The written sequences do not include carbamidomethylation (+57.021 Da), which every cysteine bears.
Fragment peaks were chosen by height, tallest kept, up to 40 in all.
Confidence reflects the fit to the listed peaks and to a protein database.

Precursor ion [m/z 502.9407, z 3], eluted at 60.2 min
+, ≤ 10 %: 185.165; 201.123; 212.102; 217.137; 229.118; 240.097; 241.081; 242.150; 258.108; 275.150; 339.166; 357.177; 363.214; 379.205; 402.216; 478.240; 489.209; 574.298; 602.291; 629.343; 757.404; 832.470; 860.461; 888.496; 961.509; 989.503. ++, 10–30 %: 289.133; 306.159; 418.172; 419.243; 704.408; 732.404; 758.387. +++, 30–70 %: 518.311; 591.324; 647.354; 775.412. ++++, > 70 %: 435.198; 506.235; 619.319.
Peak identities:
int(EV-CO): 201.12
int(EV): 229.12
int(QE-H2O): 240.10
int(LQ): 242.15
int(QE): 258.11
y2-NH3: 289.13
y2: 306.16
int(QEV-H2O): 339.17
int(QEV): 357.18
y6-H2O^2: 379.21
y3-NH3: 402.22
b3-NH3: 418.17
y3: 419.24
b3: 435.20
a4: 478.24
b4-NH3: 489.21
b4: 506.24
y4: 518.31
a5: 591.32
b5-NH3: 602.29
b5: 619.32
y5-H2O: 629.34
y5: 647.35
a6: 704.41
b6: 732.40
y6-H2O: 757.40
y6-NH3: 758.39
y6: 775.41
a7: 832.47
b7: 860.46
y7: 888.50
a8: 961.51
b8: 989.50
Assignment: RYDALLQEVIMR, 0.99
Theoretical neutral mass: 1505.8024 Da
Precursor mass error: -1.4 ppm
Intensity explained: 95%
Bonds covered: 8 of 11
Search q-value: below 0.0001
From protein: Dynein heavy chain (LMXM_13_1650, E9API9)
Position in protein: 2800-2811
Species: Leishmania mexicana
Order taken from the database: R1-D3, M11-R12

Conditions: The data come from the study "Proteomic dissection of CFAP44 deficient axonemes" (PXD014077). The material is from Leishmania mexicana MHOM/GT/2001/U1103. Recorded for this sample: strain: MHOM/GT/2001/U1103 Cas9 T7; material: flagellar skeletons (axonemes) of promastigotes; genotype: parental (Cas9 T7); extract: detergent- and salt-insoluble flagellar skeleton fraction. Peptides were generated by digestion with trypsin. Fragmentation was carried out by HCD, with Q Exactive as the instrument.